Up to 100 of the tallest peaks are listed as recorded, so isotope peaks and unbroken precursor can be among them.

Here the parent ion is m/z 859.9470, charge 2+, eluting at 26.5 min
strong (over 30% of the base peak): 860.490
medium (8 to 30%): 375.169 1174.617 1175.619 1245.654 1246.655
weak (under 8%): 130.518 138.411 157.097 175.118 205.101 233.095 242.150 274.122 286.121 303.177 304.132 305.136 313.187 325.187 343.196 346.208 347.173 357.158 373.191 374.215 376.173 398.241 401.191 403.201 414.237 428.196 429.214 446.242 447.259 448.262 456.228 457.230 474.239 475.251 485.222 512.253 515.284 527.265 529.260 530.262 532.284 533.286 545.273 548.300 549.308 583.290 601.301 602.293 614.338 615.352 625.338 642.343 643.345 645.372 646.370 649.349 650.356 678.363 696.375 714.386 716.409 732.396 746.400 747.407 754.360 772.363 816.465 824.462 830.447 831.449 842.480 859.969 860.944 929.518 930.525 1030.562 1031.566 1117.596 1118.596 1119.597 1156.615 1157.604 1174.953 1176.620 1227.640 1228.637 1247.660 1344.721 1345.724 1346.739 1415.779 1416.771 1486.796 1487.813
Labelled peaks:
* 175.118 = y1 +R
* 303.177 = y2 +Q
* 374.215 = y3 +A
* 532.284 = y5 +GT
* 645.372 = y6 +L
* 716.409 = y7 +A
* 830.447 = y8 +N
* 929.518 = y9 +V
* 1030.562 = y10 +T
* 1117.596 = y11 +S
* 1174.617 = y12 +G
* 1245.654 = y13 +A
* 1344.721 = y14 +V
* 1486.796 = y16 +AA
* 233.095 = b2 +TM
* 304.132 = b3 +A
* 375.169 = b4 +A
* 474.239 = b5 +V
* 545.273 = b6 +A
* 602.293 = b7 +G
* 1156.615 = y12-H2O
* 1227.640 = y13-H2O
* 1228.637 = y13-NH3
* 286.121 = b3-H2O
* 357.158 = b4-H2O
* 456.228 = b5-H2O
* 527.265 = b6-H2O
* 772.363 = b9-H2O
* 205.101 = a2
* 347.173 = a4
* 446.242 = a5
* 242.150 = internal AAV
* 274.122 = internal MAA
* 313.187 = internal AAVA
* 343.196 = internal ALGT
* 373.191 = internal MAAV
* 398.241 = internal VNAL
* 305.136 = b3 13C
* 376.173 = b4 13C
* 457.230 = b5-H2O 13C
* 533.286 = y5 13C
* 831.449 = y8 13C
* 930.525 = y9 13C
* 1031.566 = y10 13C
* 1118.596 = y11 13C
* 1119.597 = y11 13C2
* 1175.619 = y12 13C
* 1176.620 = y12 13C2
* 1246.655 = y13 13C
* 1247.660 = y13 13C2
* 1345.724 = y14 13C
Interpretation: TMAAVAGSTVNALGTAQR, 0.99
Modified residues: none
Explained intensity: 48%
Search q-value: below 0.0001

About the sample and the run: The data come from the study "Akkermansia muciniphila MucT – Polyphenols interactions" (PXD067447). Taxonomy: Akkermansia muciniphila ATCC BAA-835. Experimental condition: strain: MucT (ATCC BAA-835); material: cells; medium: basal medium; treatment: vehicle control; time: 21 h. The digest was prepared with trypsin. Spectra were recorded on Orbitrap Exploris 480 using HCD fragmentation.